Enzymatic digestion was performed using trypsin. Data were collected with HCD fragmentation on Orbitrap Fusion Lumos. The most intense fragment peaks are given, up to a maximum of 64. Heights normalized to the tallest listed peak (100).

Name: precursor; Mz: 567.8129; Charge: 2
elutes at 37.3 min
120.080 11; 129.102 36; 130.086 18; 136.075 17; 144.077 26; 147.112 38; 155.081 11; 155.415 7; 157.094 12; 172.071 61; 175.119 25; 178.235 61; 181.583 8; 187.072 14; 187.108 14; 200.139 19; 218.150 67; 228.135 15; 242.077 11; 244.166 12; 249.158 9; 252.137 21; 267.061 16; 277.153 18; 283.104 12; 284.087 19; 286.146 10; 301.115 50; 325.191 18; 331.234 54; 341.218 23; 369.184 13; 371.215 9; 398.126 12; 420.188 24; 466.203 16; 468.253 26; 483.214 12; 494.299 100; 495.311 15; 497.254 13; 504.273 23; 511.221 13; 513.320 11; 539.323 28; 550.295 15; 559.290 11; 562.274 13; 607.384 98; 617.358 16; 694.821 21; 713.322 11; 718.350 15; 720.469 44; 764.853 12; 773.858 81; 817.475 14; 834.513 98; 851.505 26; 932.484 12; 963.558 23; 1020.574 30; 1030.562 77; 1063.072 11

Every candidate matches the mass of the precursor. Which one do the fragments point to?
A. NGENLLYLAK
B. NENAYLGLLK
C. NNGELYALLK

A; NGENLLYLAK. For the b and y ions, the match counts are 11 for A, 2 for B and 4 for C.

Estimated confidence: 0.99
Annotation: 129.102 (y1-H2O); 130.086 (y1-NH3); 136.075 (Imm-Y); 144.077 (a2); 147.112 (y1); 172.071 (b2); 187.072 (GE internal); 200.139 (y2-H2O); 218.150 (y2); 228.135 (NL internal); 249.158 (LY-CO internal); 277.153 (LY internal); 283.104 (b3-H2O); 284.087 (b3-NH3); 301.115 (b3); 331.234 (y3); 341.218 (NLL internal); 398.126 (b4-NH3); 494.299 (y4); 511.221 (b5-NH3); 607.384 (y5); 720.469 (y6); 817.475 (y7-NH3); 834.513 (y7); 963.558 (y8); 1020.574 (y9)